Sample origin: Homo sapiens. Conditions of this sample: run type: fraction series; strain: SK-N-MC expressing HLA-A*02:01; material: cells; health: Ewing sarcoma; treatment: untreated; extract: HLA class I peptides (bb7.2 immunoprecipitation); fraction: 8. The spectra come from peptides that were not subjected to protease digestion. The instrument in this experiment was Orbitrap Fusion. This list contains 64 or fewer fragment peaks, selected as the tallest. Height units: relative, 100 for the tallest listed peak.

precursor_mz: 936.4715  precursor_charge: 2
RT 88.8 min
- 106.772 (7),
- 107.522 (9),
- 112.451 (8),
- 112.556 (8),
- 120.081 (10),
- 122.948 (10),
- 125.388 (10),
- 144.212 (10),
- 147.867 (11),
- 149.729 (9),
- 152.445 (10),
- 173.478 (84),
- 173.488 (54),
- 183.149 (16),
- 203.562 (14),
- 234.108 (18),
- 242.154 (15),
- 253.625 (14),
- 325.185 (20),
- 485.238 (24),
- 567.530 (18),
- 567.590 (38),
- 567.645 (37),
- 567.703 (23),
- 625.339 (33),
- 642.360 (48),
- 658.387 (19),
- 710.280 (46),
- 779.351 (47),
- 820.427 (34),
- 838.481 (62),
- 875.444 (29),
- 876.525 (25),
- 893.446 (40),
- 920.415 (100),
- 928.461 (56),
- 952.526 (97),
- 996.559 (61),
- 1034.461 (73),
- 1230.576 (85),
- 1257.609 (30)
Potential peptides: {"FLGPLNPVNPIQM[Oxidation]NSQS": "probable"}
Mods: oxidation on M13
Calculated mass: 1870.9247 Da
Precursor error: +2.0 ppm
Bonds covered: 5 of 16
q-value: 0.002
Organism: Homo sapiens
Observed mass: 1870.928 Da
Order not fixed by the main ion series: F1-N6, P7-V8, P10-I11, Q12-S15, Q16-S17
Marked peaks: 920.42 -> y8; 952.53 -> b9; 1230.58 -> y11; 1034.46 -> y9; 838.48 -> b8; 642.36 -> b6; 710.28 -> y6; 625.34 -> b6-17; 325.19 -> internal-PLN; 234.11 -> y2; 120.08 -> immonium F